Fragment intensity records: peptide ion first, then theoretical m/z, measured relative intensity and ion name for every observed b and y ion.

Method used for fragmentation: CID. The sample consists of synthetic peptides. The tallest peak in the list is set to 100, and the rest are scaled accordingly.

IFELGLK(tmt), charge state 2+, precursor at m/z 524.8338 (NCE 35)
261.160 22 b2
376.276 100 y1
390.202 39 b3
394.758 27 y5 2+
468.292 9 y6 2+
489.360 37 y2
503.286 53 b4
546.381 88 y3
560.308 27 b5
659.465 32 y4
673.392 62 b6
788.508 28 y5

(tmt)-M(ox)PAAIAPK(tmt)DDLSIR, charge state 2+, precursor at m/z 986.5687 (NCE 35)
375.235 2 y3
377.206 22 b1
474.258 1 b2
488.319 88 y4
545.295 7 b3
586.845 3 y8 2+
603.346 72 y5
616.333 13 b4
622.364 2 y9 2+
685.399 3 b9 2+
714.425 5 y11 2+
718.373 3 y6
729.417 22 b5
742.913 6 b10 2+
749.943 2 y12 2+
798.470 63 y13 2+
799.455 3 b11 2+
800.454 22 b6
842.971 2 b12 2+
897.507 3 b7
899.513 7 b13 2+
1172.684 53 y8
1243.721 52 y9
1254.764 5 b8
1356.805 23 y10
1369.791 53 b9
1427.842 8 y11
1484.818 56 b10
1498.879 3 y12
1595.932 100 y13
1597.902 5 b11
1798.018 7 b13

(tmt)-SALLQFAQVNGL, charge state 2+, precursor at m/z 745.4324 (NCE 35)
303.166 21 y3
317.202 5 b1
388.239 12 b2
402.235 14 y4
501.323 42 b3
530.293 30 y5
601.330 26 y6
614.407 74 b4
748.399 5 y7
876.457 26 y8
889.534 77 b6
960.572 98 b7
989.541 19 y9
1088.630 100 b8
1102.625 5 y10
1187.699 93 b9

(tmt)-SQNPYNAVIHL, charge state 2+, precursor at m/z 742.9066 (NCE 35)
269.161 27 y2
382.245 12 y3
445.261 2 b2
481.313 3 y4
552.350 25 y5
559.304 11 b3
666.393 2 y6
677.359 100 b10 2+
819.420 5 b5
926.509 4 y8
933.463 7 b6
1004.500 17 b7
1103.568 49 b8
1216.652 92 b9

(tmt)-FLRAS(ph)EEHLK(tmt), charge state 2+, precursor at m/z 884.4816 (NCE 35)
376.276 63 y1
377.239 12 b1
489.360 20 y2
490.323 5 b2
561.773 2 y7 2+
571.776 1 b7 2+
626.419 43 y3
640.305 6 b8 2+
646.424 14 b3
696.847 100 b9 2+
717.461 18 b4
755.461 40 y4
1013.502 18 b6
1051.502 9 y6
1122.539 7 y7
1142.544 26 b7
1278.641 4 y8
1279.603 15 b8
1391.724 10 y9
1392.687 33 b9

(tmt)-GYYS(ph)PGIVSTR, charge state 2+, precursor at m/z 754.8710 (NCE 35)
276.167 1 y2
287.192 2 b1
363.199 4 y3
450.255 4 b2
462.267 12 y4
575.351 3 y5
613.318 5 b3
632.373 2 y6
729.425 100 y7
780.317 2 b4
896.424 1 y8
934.391 2 b6
1047.475 10 b7
1059.487 1 y9
1146.543 7 b8
1334.623 1 b10

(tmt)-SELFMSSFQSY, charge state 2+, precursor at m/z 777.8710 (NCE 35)
269.113 17 y2
397.172 25 y3
446.245 8 b2
544.240 25 y4
559.329 33 b3
631.272 58 y5
706.397 58 b4
718.304 75 y6
837.438 100 b5
849.345 33 y7
924.470 58 b6
996.413 25 y8
1011.502 58 b7
1109.497 8 y9
1158.570 67 b8
1286.629 58 b9
1373.661 8 b10

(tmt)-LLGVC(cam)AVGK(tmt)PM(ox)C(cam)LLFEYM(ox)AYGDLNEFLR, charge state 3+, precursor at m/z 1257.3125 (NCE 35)
612.428 17 b4
678.926 100 b9 2+
791.441 100 y6
843.496 17 b6
937.527 33 b13 2+
942.564 50 b7
963.489 67 y8
994.069 67 b14 2+
1067.603 50 b15 2+
1126.553 50 y9
1132.125 83 b16 2+
1197.590 50 y10
1207.547 33 y19 2+
1213.656 50 b17 2+
1287.174 17 b18 2+
1322.692 33 b19 2+
1344.625 17 y11
1356.844 50 b9
1404.224 33 b20 2+
1414.687 50 y21 2+
1432.735 17 b21 2+
1490.248 83 b22 2+
1507.689 33 y12
1579.755 33 y24 2+
1636.731 50 y13
1657.800 33 y26 2+
1714.342 33 y27 2+
1783.800 33 y14

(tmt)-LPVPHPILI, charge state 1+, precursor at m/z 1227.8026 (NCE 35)
343.254 3 b1
440.307 7 b2
455.323 18 y4
539.375 46 b3
592.382 3 y5
636.428 1 b4
689.434 60 y6
773.487 78 b5
788.503 1 y7
870.540 5 b6
885.556 90 y8
983.624 39 b7
1096.708 100 b8